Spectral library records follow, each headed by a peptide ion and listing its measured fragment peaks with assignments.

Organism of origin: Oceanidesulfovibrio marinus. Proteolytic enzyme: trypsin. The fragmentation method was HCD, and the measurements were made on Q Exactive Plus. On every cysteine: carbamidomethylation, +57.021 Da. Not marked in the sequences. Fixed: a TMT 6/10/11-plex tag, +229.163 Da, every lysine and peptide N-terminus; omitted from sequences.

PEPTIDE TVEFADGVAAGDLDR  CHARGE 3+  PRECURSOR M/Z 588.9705
110.07 -> 6
115.09 -> 8 [internal AA-CO]
120.08 -> 42 [immonium F]
143.08 -> 7 [internal AA]
157.10 -> 5 [internal GV]
158.04 -> 7
158.09 -> 4 [y1-NH3]
173.06 -> 5 [internal DG]
175.12 -> 44 [y1]
187.07 -> 11 [internal AD]
191.07 -> 4
195.11 -> 19
226.12 -> 12
230.17 -> 17 [tag ion]
237.17 -> 4
244.09 -> 13 [internal ADG]
248.18 -> 5
273.07 -> 30
273.12 -> 5 [y2-NH3]
297.15 -> 6
313.10 -> 6
331.22 -> 5 [b1]
334.14 -> 12 [internal FAD]
344.14 -> 35 [internal DLD]
353.70 -> 6
372.14 -> 100
376.27 -> 35
389.22 -> 18
403.23 -> 35 [y3]
409.19 -> 5
430.29 -> 13 [b2]
444.30 -> 4
446.73 -> 5
473.33 -> 90
475.24 -> 9
485.22 -> 36
501.78 -> 5
511.23 -> 7
515.34 -> 18
518.26 -> 7 [y4]
530.35 -> 11
542.35 -> 4
559.33 -> 50 [b3]
560.36 -> 42
567.34 -> 11
575.28 -> 59 [y5]
628.42 -> 13
646.31 -> 49 [y6]
670.42 -> 6
673.39 -> 4
688.39 -> 5 [b4-H2O]
691.40 -> 41
706.40 -> 47 [b4]
717.35 -> 86 [y7]
759.42 -> 4 [b5-H2O]
777.43 -> 16 [b5]
804.48 -> 17
816.42 -> 4 [y8]
873.44 -> 7 [y9]
892.46 -> 15 [b6]
942.40 -> 10
949.48 -> 79 [b7]
988.47 -> 4 [y10]
1048.55 -> 5 [b8]
Match probability: 99%